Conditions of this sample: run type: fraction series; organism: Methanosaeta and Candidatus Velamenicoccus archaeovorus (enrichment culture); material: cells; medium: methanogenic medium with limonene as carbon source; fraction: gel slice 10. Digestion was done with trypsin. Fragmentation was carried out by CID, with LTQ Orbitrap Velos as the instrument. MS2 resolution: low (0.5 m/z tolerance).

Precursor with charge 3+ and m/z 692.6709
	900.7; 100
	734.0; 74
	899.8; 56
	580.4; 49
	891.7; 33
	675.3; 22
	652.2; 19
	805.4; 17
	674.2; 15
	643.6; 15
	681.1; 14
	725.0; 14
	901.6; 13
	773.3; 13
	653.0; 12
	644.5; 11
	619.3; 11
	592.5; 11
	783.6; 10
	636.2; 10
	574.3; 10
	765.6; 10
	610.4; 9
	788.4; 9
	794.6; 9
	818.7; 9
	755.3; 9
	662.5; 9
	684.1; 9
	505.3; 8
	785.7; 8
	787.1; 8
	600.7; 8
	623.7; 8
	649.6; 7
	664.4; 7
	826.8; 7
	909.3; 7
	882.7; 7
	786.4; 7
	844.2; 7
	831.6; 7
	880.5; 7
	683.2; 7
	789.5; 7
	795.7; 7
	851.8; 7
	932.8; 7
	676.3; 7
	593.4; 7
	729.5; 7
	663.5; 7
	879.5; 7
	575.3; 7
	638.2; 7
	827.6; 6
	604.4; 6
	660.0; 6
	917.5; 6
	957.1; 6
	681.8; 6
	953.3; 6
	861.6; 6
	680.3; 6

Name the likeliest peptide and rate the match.
IYFSVYGSPEQWEETLK
Confidence in the match: firm

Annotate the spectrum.
y5 619.3 | y6 +W 805.4 | y9 2+ +PEQ 580.4 | y11 2+ +GS 652.2 | y12 2+ +Y 734.0 | y13 2+ +V 783.6 | y15 2+ +FS 900.7 | b5 610.4 | b6 +Y 773.3 | b8 +GS 917.5 | y6-NH3 788.4 | y15-H2O 2+ 891.7 | b6-H2O 755.3

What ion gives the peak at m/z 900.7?
m/z 900.7 is labelled y15 2+, which refers to the last 15 residues (FSVYGSPEQWEETLK), charge 2+.

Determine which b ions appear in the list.
b5, b6 and b8.